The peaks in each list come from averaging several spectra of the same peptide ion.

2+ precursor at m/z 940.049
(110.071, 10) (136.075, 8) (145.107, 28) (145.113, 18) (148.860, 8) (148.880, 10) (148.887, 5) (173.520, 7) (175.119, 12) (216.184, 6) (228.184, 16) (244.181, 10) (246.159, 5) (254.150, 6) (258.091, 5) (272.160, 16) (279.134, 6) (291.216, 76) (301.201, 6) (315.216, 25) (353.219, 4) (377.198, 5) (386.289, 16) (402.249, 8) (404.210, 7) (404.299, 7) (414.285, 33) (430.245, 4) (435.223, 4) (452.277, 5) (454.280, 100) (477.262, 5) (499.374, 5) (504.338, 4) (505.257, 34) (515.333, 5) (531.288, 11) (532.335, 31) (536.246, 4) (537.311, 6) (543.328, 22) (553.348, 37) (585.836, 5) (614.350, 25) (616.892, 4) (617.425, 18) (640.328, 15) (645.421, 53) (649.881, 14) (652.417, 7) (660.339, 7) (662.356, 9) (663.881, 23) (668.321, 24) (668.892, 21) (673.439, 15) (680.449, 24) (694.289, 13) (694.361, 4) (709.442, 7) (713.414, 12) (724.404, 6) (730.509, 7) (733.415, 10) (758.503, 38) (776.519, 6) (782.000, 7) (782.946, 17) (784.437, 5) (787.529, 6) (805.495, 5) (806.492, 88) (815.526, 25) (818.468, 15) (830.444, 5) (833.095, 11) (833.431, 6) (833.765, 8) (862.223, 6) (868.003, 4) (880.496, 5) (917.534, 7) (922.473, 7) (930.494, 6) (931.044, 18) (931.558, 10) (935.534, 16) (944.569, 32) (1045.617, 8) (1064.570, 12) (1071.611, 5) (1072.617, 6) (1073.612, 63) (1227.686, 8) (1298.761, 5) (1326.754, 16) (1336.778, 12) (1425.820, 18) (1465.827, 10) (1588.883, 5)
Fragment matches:
291.216  y(1)
454.280  y(2)
553.348  y(3)
652.417  y(4)
709.442  y(5)
806.492  y(6)
935.534  y(7)
1064.570  y(8)
1336.778  y(9)
668.892  y(9)(2+)
1465.827  y(10)
733.415  y(10)(2+)
782.946  y(11)(2+)
818.468  y(12)(2+)
244.181  b(1)
315.216  b(2)
414.285  b(3)
543.328  b(4)
815.526  b(5)
944.569  b(6)
1073.612  b(7)
537.311  b(7)(2+)
585.836  b(8)(2+)
1227.686  b(9)
614.350  b(9)(2+)
1326.754  b(10)
663.881  b(10)(2+)
1425.820  b(11)
713.414  b(11)(2+)
1588.883  b(12)
724.404  y(10)-H2O(2+)
216.184  a(1)
386.289  a(3)
515.333  a(4)
787.529  a(5)
1045.617  a(7)
1298.761  a(10)
931.044  parent-H2O(2+)
254.150  int. PGV
353.219  int. PGVV
402.249  int. EK[+144.1021]
531.288  int. EK[+144.1021]E
660.339  int. EK[+144.1021]EE
136.075  imm Y
145.107  intact tag
931.558  parent-H2O(2+) iso1
Peptide call: [+144.1021]-VAVEK[+144.1021]EEPGVVYK[+144.1021] 99%
PTMs: an iTRAQ 4-plex tag on the N-terminus, an iTRAQ 4-plex tag on K5 and an iTRAQ 4-plex tag on K13
Protein: V-type proton ATPase catalytic subunit A (vapA, Q76NM6)
Residues: 4-16
Order not shown by the fragments: none

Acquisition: Taxon: Plasmodium falciparum. MS2 fragmentation method: HCD.